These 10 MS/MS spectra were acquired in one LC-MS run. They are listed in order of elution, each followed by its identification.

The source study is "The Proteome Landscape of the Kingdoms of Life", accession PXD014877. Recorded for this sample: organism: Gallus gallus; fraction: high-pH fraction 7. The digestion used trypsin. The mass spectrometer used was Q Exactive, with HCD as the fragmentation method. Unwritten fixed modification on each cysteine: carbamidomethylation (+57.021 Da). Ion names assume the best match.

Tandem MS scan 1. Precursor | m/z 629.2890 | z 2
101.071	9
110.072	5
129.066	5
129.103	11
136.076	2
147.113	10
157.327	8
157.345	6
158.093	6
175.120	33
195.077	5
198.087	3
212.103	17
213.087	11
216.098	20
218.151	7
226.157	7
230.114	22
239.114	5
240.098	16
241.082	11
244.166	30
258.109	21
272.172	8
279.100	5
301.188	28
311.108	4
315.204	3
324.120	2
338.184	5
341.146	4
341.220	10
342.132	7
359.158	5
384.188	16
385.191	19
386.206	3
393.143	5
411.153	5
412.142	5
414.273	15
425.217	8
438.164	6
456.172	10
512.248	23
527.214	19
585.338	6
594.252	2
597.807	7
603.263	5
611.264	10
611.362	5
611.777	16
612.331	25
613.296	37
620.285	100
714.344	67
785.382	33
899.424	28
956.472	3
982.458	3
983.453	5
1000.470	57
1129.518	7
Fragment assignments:
mz,ion
175.120,y1 +R
338.184,y2 +Y
425.217,y3 +S
512.248,y4 +S
613.296,y5 +T
714.344,y6 +T
785.382,y7 +A
899.424,y8 +N
1000.470,y9 +T
1129.518,y10 +E
258.109,b2 +QE
359.158,b3 +T
158.093,y1-17
384.188,y7-18^2
982.458,y9-18
983.453,y9-17
240.098,b2-18
241.082,b2-17
341.146,b3-18
342.132,b3-17
456.172,b4-17
527.214,b5-17
101.071,a1
230.114,a2
620.285,parent-18^2
198.087,TN-18 internal
216.098,TN internal
136.076,imm(Y)
Matches: {"QETNATTSSYR": "99%"}
Bond coverage: 10 of 10 | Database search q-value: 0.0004 | Source protein: MUM1 like 1 (MUM1L1, F1NYK8) | Precursor neutral mass: 1256.563 Da | Order not fixed by the main ion series: none

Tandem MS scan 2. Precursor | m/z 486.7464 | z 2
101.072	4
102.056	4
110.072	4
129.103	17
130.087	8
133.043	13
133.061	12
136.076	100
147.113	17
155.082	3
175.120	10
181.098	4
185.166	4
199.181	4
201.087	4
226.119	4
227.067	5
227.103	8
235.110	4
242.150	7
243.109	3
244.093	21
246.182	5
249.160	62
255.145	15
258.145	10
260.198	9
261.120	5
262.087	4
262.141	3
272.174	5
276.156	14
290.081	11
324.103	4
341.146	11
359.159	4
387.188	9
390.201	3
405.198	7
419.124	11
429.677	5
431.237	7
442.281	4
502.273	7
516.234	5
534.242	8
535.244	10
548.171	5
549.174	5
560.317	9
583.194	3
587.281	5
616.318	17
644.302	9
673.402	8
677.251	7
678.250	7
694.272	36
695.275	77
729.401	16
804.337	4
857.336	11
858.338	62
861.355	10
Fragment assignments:
mz,ion
175.120,y1 +R
431.237,y4 +AQG
502.273,y5 +A
616.318,y6 +N
729.401,y7 +L
244.093,b2 +DQ
227.067,b2-17
101.072,imm(Q)
Matches: {"DQLNAAQGR": "90%"}
Bond coverage: 5 of 8 | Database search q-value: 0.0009 | Source protein: BLOC-1 related complex subunit 8 (BORCS8, A0A8V1AKF3) | Precursor neutral mass: 971.478 Da | Order not fixed by the main ion series: D1-Q2, A6-G8

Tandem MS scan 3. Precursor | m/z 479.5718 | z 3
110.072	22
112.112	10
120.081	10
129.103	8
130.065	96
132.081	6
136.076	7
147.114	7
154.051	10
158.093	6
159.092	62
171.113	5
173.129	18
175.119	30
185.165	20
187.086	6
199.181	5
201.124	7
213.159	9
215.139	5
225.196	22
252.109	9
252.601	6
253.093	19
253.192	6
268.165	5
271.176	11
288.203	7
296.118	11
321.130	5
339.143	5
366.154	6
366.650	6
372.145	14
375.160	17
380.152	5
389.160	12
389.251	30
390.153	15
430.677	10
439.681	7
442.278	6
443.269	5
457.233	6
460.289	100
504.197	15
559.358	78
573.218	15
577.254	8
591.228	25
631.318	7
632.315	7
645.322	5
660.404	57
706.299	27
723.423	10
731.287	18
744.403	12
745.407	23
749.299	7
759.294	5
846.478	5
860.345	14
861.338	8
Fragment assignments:
mz,ion
175.119,y1 +R
288.203,y2 +L
389.251,y3 +T
460.289,y4 +A
559.358,y5 +V
660.404,y6 +T
846.478,y7 +W
253.093,b2 +DH
390.153,b3 +H
504.197,b4 +N
252.601,b4^2
591.228,b5 +S
296.118,b5^2
389.160,b6^2 +W
439.681,b7^2 +T
158.093,y1-17
271.176,y2-17
442.278,y4-18
372.145,b3-18
573.218,b5-18
759.294,b6-18
380.152,b6-18^2
860.345,b7-18
430.677,b7-18^2
171.113,VA internal
173.129,TV-28 internal
201.124,TV internal
215.139,TL internal
252.109,HN internal
321.130,HNS-18 internal
339.143,HNS internal
110.072,imm(H)
159.092,imm(W)
Matches: {"DHHNSWTVATLR": "99%"}
Bond coverage: 10 of 11 | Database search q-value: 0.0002 | Precursor neutral mass: 1435.694 Da | Order not fixed by the main ion series: D1-H2

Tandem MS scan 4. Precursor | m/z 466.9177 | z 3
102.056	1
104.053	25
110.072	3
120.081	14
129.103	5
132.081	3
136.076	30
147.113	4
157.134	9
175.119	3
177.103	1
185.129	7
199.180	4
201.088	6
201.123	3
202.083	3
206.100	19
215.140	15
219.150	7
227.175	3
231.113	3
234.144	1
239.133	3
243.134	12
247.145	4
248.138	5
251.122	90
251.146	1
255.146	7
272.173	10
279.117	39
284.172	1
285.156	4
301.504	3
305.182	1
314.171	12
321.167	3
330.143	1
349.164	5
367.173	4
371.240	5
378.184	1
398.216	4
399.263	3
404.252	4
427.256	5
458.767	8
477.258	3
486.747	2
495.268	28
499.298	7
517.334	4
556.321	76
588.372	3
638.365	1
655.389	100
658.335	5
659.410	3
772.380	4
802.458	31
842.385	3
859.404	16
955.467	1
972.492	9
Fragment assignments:
mz,ion
147.113,y1 +K
284.172,y2 +H
398.216,y4 +GG
495.268,y5 +P
248.138,y5^2
658.335,y6 +Y
772.380,y7 +N
859.404,y8 +S
972.492,y9 +I
486.747,y9^2
243.134,b2 +IE
314.171,b3 +A
427.256,b4 +I
129.103,y1-18
842.385,y8-17
955.467,y9-17
215.140,a2
399.263,a4
349.164,PGGH internal
102.056,imm(E)
110.072,imm(H)
136.076,imm(Y)
Matches: {"IEAIISNYPGGHK": "99%"}
Bond coverage: 10 of 12 | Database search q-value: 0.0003 | Source protein: NADH dehydrogenase [ubiquinone] flavoprotein 2, mitochondrial (NDUFV2, A0A1D5PI06) | Precursor neutral mass: 1397.731 Da | Order not fixed by the main ion series: I1-E2
Another precursor seems to contribute: MFVGQVPR, charge 2, m/z 467.25; its peaks: y1 175.119, y2 272.173, b2 279.117, y3 371.240, b3 378.184, y4 499.298, y5 556.321, y6 655.389, y7 802.458

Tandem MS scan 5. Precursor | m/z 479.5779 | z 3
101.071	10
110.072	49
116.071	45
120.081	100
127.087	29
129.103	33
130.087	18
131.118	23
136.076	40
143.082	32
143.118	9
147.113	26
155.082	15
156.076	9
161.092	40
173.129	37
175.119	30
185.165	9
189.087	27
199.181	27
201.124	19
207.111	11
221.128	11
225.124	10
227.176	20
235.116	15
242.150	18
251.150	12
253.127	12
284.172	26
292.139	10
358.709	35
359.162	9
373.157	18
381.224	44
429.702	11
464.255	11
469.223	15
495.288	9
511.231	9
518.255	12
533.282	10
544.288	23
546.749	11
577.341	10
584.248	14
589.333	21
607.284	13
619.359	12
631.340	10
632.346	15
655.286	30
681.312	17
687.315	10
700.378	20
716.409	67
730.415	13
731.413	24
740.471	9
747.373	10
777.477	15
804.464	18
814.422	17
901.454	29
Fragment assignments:
mz,ion
147.113,y1 +K
284.172,y2 +H
381.224,y3 +P
544.288,y4 +Y
700.378,y6 +GV
814.422,y7 +N
901.454,y8 +S
189.087,b2 +ST
129.103,y1-18
130.087,y1-17
161.092,a2
110.072,imm(H)
120.081,imm(F)
136.076,imm(Y)
Matches: {"STFSLSNGVYPHK": "99%"}
Bond coverage: 8 of 12 | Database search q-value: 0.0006 | Precursor neutral mass: 1435.712 Da | Order not fixed by the main ion series: S1-T2, F3-L5, G8-V9

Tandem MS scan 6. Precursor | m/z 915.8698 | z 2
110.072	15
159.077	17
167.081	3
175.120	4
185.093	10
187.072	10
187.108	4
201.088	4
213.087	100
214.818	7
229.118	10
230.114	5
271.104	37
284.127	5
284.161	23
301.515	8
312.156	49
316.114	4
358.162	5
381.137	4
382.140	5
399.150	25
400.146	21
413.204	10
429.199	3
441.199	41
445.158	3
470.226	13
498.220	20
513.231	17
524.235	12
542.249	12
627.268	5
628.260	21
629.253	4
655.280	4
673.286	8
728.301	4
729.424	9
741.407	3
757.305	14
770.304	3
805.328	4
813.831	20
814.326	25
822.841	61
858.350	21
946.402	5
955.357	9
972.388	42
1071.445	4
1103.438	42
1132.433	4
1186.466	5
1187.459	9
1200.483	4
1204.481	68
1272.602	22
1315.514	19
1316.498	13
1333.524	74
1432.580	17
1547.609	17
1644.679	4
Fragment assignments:
mz,ion
271.104,y2 +HD
400.146,y3 +E
513.231,y4 +I
628.260,y5 +D
757.305,y6 +E
858.350,y7 +T
972.388,y8 +N
1103.438,y9 +M
1204.481,y10 +T
1333.524,y11 +E
1432.580,y12 +V
1547.609,y13 +D
1644.679,y14 +P
822.841,y14^2
187.072,b2 +DA
284.127,b3 +P
399.150,b4 +D
498.220,b5 +V
627.268,b6 +E
728.301,b7 +T
382.140,y3-18
955.357,y8-17
1187.459,y10-17
1315.514,y11-18
1316.498,y11-17
813.831,y14-18^2
814.326,y14-17^2
381.137,b4-18
1186.466,b11-17
159.077,a2
470.226,a5
185.093,PD-28 internal
213.087,PD internal
229.118,VE internal
312.156,PDV internal
358.162,EDI internal
441.199,PDVE internal
542.249,PDVET internal
673.286,PDVETM internal
110.072,imm(H)
Matches: {"DAPDVETMNTEDIEHD": "99%"}
Bond coverage: 13 of 15 | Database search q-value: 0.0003 | Source protein: Protein phosphatase 1 regulatory inhibitor subunit 2 (PPP1R2, A0A8V0YUF9) | Precursor neutral mass: 1829.725 Da | Order not fixed by the main ion series: D1-A2, H15-D16

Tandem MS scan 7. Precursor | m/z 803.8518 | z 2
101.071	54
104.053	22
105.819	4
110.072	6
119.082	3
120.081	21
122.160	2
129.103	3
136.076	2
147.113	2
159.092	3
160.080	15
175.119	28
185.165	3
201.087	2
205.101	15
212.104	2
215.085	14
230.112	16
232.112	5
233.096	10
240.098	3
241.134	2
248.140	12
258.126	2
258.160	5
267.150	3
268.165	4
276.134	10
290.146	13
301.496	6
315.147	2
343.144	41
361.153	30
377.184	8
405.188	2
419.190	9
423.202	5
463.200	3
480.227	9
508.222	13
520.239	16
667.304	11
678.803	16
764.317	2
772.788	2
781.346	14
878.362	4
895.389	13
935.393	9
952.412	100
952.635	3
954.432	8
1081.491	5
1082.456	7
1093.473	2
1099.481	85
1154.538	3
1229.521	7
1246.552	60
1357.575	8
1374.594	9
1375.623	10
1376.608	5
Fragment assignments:
mz,ion
175.119,y1 +R
290.146,y2 +D
419.190,y3 +E
520.239,y4 +T
667.304,y5 +F
781.346,y6 +N
895.389,y7 +N
952.412,y8 +G
1099.481,y9 +F
1246.552,y10 +F
1374.594,y11 +Q
233.096,b2 +MT
361.153,b3 +Q
508.222,b4 +F
764.317,y6-17
878.362,y7-17
935.393,y8-17
1082.456,y9-17
1229.521,y10-17
1357.575,y11-17
678.803,y11-18^2
215.085,b2-18
343.144,b3-18
205.101,a2
480.227,a4
212.104,TQ-18 internal
230.112,TQ internal
248.140,QF-28 internal
276.134,QF internal
377.184,TQF internal
423.202,QFF internal
101.071,imm(Q)
104.053,imm(M)
120.081,imm(F)
Matches: {"MTQFFGNNFTEDR": "99%"}
Bond coverage: 11 of 12 | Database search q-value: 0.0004 | Source protein: DmX-like protein 1 (DMXL1, A0A8V0Y1L8) | Precursor neutral mass: 1605.689 Da | Order not fixed by the main ion series: M1-T2

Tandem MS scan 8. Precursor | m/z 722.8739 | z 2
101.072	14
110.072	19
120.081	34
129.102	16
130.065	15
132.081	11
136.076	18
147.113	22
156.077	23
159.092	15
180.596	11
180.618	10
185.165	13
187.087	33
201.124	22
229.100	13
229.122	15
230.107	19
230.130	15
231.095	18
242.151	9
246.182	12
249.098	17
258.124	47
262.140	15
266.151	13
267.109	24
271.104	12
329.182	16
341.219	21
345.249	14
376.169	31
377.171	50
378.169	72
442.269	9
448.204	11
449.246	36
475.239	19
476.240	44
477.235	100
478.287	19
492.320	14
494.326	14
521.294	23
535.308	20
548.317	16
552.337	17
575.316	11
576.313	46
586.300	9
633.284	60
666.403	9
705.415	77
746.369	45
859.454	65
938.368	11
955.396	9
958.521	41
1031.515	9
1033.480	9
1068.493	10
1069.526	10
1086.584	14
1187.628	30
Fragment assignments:
mz,ion
147.113,y1 +K
262.140,y2 +D
377.171,y3 +D
448.204,y4 +A
633.284,y6 +GQ
746.369,y7 +L
859.454,y8 +L
958.521,y9 +V
1086.584,y10 +Q
1187.628,y11 +T
258.124,b2 +AW
586.300,b5 +TQV
129.102,y1-18
230.130,a2
329.182,TQV internal
341.219,QVL internal
442.269,TQVL internal
101.072,imm(Q)
159.092,imm(W)
Matches: {"AWTQVLLGQADDK": "99%"}
Bond coverage: 10 of 12 | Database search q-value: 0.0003 | Source protein: Dynein heavy chain, cytosolic (DYNC1H1, F1NKL4) | Precursor neutral mass: 1443.733 Da | Order not fixed by the main ion series: A1-W2, G8-Q9

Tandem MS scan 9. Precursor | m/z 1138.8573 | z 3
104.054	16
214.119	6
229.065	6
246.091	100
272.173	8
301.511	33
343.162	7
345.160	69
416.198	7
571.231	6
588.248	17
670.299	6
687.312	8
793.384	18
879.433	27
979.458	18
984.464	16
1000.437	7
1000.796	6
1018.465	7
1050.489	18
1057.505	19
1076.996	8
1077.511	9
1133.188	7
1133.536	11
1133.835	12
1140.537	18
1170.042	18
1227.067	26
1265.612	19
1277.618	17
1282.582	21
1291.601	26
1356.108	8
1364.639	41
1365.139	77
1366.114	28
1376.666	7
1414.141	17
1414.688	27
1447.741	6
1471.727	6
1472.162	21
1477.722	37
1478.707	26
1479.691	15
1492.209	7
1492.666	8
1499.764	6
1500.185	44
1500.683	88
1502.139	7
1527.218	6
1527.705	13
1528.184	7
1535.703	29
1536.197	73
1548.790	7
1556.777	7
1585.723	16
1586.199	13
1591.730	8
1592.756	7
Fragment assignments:
mz,ion
272.173,y2 +PR
879.433,y8
1265.612,y11 +SWI
1477.722,y13 +PD
1591.730,y14 +N
1076.996,y19^2
1170.042,y21^2 +GE
1227.067,y22^2 +N
1364.639,y24^2 +FQ
1414.141,y25^2 +V
1500.185,y27^2 +GD
1535.703,y28^2 +A
246.091,b2 +MN
345.160,b3 +V
416.198,b4 +A
588.248,b6 +GD
687.312,b7 +V
1282.582,y23-17^2
1356.108,y24-17^2
1527.218,y28-17^2
229.065,b2-17
670.299,b7-17
1133.188,parent-17^3
214.119,NV internal
343.162,VAGD internal
104.054,imm(M)
1365.139,y24^2 isotope
1500.683,y27^2 isotope
1536.197,y28^2 isotope
Matches: {"MNVAGDVFQNGESVTHHNPDSWISQSASFPR": "90%"}
Bond coverage: 13 of 30 | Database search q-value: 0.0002 | Precursor neutral mass: 3413.550 Da | Order not fixed by the main ion series: M1-N2, G5-D6, F8-Q9, G11-E12, S13-H17, P19-D20, S21-I23, S24-F29, P30-R31

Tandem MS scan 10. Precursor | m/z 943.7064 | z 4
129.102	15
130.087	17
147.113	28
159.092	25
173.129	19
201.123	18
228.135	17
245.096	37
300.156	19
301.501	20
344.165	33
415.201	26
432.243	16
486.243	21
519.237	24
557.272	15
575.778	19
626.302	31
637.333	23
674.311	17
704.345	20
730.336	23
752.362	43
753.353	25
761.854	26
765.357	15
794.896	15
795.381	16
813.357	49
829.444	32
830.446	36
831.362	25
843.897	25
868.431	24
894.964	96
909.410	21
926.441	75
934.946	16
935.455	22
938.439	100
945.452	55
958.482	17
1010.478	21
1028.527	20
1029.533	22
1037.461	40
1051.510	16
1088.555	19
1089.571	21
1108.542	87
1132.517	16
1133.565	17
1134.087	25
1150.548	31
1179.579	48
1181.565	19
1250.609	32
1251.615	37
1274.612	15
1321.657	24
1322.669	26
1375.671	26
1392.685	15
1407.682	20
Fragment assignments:
mz,ion
147.113,y1 +K
637.333,y5
752.362,y6 +D
938.439,y7 +W
1051.510,y8 +I
1108.542,y9 +G
1179.579,y10 +A
1250.609,y11 +A
1321.657,y12 +A
1392.685,y13 +A
868.431,y16^2 +PM(ox)V
228.135,b2 +VQ
765.357,b7
909.410,b9 +SG
1037.461,b10 +Q
519.237,b10^2
1150.548,b11 +L
575.778,b11^2
1251.615,b12 +T
626.302,b12^2
1407.682,b14 +GV
704.345,b14^2
761.854,b15^2 +D
129.102,y1-18
130.087,y1-17
1375.671,y13-17
1132.517,b11-18
753.353,b15-17^2
945.452,b19-18^2
1010.478,b20-17^2
1181.565,b23-18^2
245.096,PM(ox) internal
344.165,PM(ox)V internal
415.201,PM(ox)VA internal
557.272,PM(ox)VAAA internal
159.092,imm(W)
1322.669,y12 isotope
Matches: {"VQAEHAESGQLTGVDLNTGEPM(ox)VAAAAGIWDNYNVK": "99%"}
Bond coverage: 19 of 35 | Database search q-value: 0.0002 | Precursor neutral mass: 3770.796 Da | Order not fixed by the main ion series: V1-Q2, A3-E7, S8-G9, G13-V14, L16-E20, P21-V23, N32-V35